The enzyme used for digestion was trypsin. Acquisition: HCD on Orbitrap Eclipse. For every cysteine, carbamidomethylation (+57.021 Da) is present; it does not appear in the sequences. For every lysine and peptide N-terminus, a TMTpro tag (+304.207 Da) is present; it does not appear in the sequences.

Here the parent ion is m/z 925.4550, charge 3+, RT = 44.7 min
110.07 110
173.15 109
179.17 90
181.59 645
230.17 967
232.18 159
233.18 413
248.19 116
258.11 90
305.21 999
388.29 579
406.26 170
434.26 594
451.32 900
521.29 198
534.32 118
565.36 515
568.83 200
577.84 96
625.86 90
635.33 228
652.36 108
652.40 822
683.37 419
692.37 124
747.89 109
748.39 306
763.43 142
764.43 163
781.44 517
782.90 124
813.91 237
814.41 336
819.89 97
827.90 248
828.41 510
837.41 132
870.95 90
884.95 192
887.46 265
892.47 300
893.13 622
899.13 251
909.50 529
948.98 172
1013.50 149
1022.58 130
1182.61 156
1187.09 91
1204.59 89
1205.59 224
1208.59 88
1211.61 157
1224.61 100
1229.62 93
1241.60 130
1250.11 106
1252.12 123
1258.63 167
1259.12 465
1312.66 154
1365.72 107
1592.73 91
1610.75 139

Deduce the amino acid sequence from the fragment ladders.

For precursor m/z 925.4550 and charge 3+: neutral mass 2773.343 Da.

The y ions, taken from the C-terminus, build up from water plus a proton (19.018):
y1 451.32: +432.30 = K(+304.21)
y2 565.36: +114.04 = N
y3 652.40: +87.04 = S
y4 781.44: +129.04 = E
y5 909.50: +128.06 = Q
y6 1022.58: +113.08 = L/I
y7 1182.61: +160.03 = C(+57.02)
How far from the last y ion to MH+? 1591.74 = an open gap

The b ions, taken from the N-terminus, build up from a proton (1.007):
b1 434.26: +433.25 = E with the terminal +304.21
b2 521.29: +87.03 = S
b3 635.33: +114.04 = N

Across the two ladders, b 635.33 to the complement of y 1182.61: 957.42 = an open gap

That gives ESN(957.42 Da)CLQESNK; these steps do not settle the rest. Read L as L or I.

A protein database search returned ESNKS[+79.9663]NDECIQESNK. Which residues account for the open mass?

K[+304.2071]S[+79.9663]NDE accounts for the 957.42 gap (calc. 957.413).
Total: 2773.341 Da calculated, 2773.343 Da from the precursor.

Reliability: 99%
Matched peaks: 305.21 [cleaved tag], 406.26 [a1], 434.26 [b1], 451.32 [y1], 521.29 [b2], 534.32 [b4^2+], 565.36 [y2], 568.83 [b5-98^2+], 625.86 [b6-98^2+], 635.33 [b3], 652.40 [y3], 683.37 [b7-98^2+], 747.89 [b8-98^2+], 763.43 [y4-18], 781.44 [y4], 827.90 [b9-98^2+], 892.47 [y5-17], 909.50 [y5], 1022.58 [y6], 1182.61 [y7], 1365.72 [b7-98]